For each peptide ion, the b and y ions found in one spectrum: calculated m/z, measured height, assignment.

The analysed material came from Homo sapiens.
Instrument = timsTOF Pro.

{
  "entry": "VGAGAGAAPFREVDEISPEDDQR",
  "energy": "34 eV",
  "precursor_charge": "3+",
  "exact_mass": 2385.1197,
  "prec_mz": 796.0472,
  "peakList": [[228.134, 739, "b3"], [356.193, 485, "b5"], [413.214, 633, "b6"], [418.204, 295, "y3"], [484.251, 520, "b7"], [533.231, 338, "y4"], [555.289, 514, "b8"], [592.315, 485, "b13^2+"], [649.828, 718, "b14^2+"], [714.349, 668, "b15^2+"], [759.327, 528, "y6"], [770.891, 718, "b16^2+"], [846.359, 999, "y7"], [916.427, 703, "y15^2+"], [951.945, 816, "y16^2+"], [959.443, 605, "y8"], [987.464, 394, "y17^2+"], [1015.974, 429, "y18^2+"], [1051.493, 535, "y19^2+"], [1080.004, 415, "y20^2+"], [1084.553, 63, "b12"], [1088.485, 542, "y9"], [1203.512, 246, "y10"]]
}

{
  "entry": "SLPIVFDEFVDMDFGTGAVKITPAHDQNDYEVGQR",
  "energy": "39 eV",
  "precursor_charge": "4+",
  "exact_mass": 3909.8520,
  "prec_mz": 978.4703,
  "peakList": [[411.260, 450, "b4"], [510.329, 310, "b5"], [657.397, 999, "b6"], [751.373, 300, "y6"], [772.424, 47, "b7"], [901.467, 52, "b8"], [1147.603, 404, "b10"], [1382.635, 129, "y25^2+"]]
}

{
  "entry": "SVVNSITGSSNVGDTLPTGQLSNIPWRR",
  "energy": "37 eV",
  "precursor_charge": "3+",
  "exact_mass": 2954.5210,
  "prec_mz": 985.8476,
  "peakList": [[286.176, 745, "b3"], [400.219, 838, "b4"], [487.251, 186, "b5"], [600.335, 262, "b6"], [701.383, 398, "b7"], [712.891, 847, "y12^2+"], [758.404, 601, "b8"], [819.957, 737, "y14^2+"], [877.471, 576, "y15^2+"], [905.982, 779, "y16^2+"], [955.516, 745, "y17^2+"], [1056.053, 339, "y19^2+"], [1099.569, 457, "y20^2+"], [1128.080, 957, "y21^2+"], [1178.604, 626, "y22^2+"], [1235.146, 999, "y23^2+"], [1278.662, 491, "y24^2+"], [1335.683, 457, "y25^2+"]]
}

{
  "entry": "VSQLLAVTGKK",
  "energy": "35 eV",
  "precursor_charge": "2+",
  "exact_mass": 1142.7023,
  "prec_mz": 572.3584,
  "peakList": [[315.166, 670, "b3"], [332.229, 624, "y3"], [428.250, 585, "b4"], [433.277, 999, "y4"], [532.345, 611, "y5"], [603.382, 730, "y6"], [716.466, 585, "y7"], [829.551, 348, "y8"], [957.609, 579, "y9"], [1044.641, 388, "y10"]]
}

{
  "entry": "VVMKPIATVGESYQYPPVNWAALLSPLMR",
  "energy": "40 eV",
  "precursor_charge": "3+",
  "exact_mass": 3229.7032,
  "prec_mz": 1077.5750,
  "peakList": [[330.185, 708, "b3"], [516.296, 907, "y4"], [603.328, 466, "y5"], [716.412, 824, "y6"], [752.397, 741, "b14^2+"], [782.937, 508, "y14^2+"], [829.496, 691, "y7"], [833.929, 441, "b15^2+"], [864.469, 716, "y15^2+"], [900.534, 333, "y8"], [928.498, 774, "y16^2+"], [939.570, 458, "b9"], [971.571, 383, "y9"], [1037.537, 674, "b19^2+"], [1125.634, 416, "b11"], [1166.096, 350, "b21^2+"], [1258.156, 999, "b23^2+"]]
}

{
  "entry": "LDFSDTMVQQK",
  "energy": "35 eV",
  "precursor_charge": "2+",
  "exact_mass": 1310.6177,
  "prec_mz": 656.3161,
  "peakList": [[403.230, 999, "y3"], [502.298, 712, "y4"], [578.246, 676, "b5"], [633.339, 323, "y5"], [734.387, 776, "y6"], [849.413, 633, "y7"], [909.402, 417, "b8"], [936.445, 532, "y8"], [1083.514, 424, "y9"]]
}

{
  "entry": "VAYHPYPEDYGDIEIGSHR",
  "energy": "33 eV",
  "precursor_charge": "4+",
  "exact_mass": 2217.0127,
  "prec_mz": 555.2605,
  "peakList": [[456.231, 500, "y4"], [568.288, 520, "b5"], [569.315, 469, "y5"], [698.358, 235, "y6"], [731.351, 999, "b6"], [744.342, 785, "y13^2+"], [811.442, 306, "y7"], [926.469, 102, "y8"], [983.490, 642, "y9"], [1072.473, 204, "b9"], [1261.581, 224, "y11"]]
}

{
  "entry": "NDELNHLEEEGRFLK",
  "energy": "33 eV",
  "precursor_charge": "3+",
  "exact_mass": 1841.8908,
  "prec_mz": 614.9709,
  "peakList": [[504.261, 803, "y8^2+"], [620.388, 690, "y5"], [686.354, 422, "y11^2+"], [718.824, 731, "b12^2+"], [723.306, 598, "b6"], [742.896, 906, "y12^2+"], [749.430, 958, "y6"], [848.900, 906, "b14^2+"], [864.931, 999, "y14^2+"], [878.473, 536, "y7"], [1007.516, 433, "y8"], [1120.600, 649, "y9"]]
}

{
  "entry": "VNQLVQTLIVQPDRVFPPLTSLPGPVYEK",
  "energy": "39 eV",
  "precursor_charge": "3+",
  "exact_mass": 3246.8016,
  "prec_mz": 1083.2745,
  "peakList": [[342.177, 671, "b3"], [439.219, 385, "y3"], [455.261, 350, "b4"], [538.287, 771, "y4"], [554.330, 549, "b5"], [682.388, 535, "b6"], [692.361, 585, "y6"], [699.387, 999, "y13^2+"], [772.922, 471, "y14^2+"], [783.436, 357, "b7"], [789.414, 378, "y7"], [896.520, 264, "b8"], [900.506, 457, "y16^2+"], [902.498, 357, "y8"], [926.028, 257, "b16^2+"], [989.530, 392, "y9"], [1006.546, 535, "y18^2+"], [1009.604, 528, "b9"], [1070.575, 421, "y19^2+"], [1090.578, 278, "y10"], [1108.672, 171, "b10"], [1120.110, 628, "y20^2+"], [1173.663, 642, "b21^2+"], [1176.652, 500, "y21^2+"], [1230.205, 321, "b22^2+"], [1233.194, 378, "y22^2+"], [1236.731, 335, "b11"], [1347.747, 799, "y24^2+"], [1397.281, 878, "y25^2+"], [1397.767, 535, "y13"]]
}

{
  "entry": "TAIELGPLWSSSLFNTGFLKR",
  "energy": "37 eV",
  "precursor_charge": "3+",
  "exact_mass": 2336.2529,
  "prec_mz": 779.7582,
  "peakList": [[286.176, 525, "b3"], [303.214, 441, "y2"], [415.219, 759, "b4"], [416.298, 564, "y3"], [528.303, 208, "b5"], [563.366, 58, "y4"], [585.324, 480, "b6"], [620.388, 130, "y5"], [678.867, 714, "y12^2+"], [682.377, 493, "b7"], [721.436, 337, "y6"], [771.907, 661, "y13^2+"], [795.461, 694, "b8"], [828.449, 700, "y14^2+"], [835.478, 208, "y7"], [876.975, 818, "y15^2+"], [905.486, 999, "y16^2+"], [962.028, 460, "y17^2+"], [982.547, 350, "y8"], [1026.549, 597, "y18^2+"], [1083.091, 331, "y19^2+"], [1095.631, 279, "y9"], [1182.663, 830, "y10"], [1655.890, 272, "y14"]]
}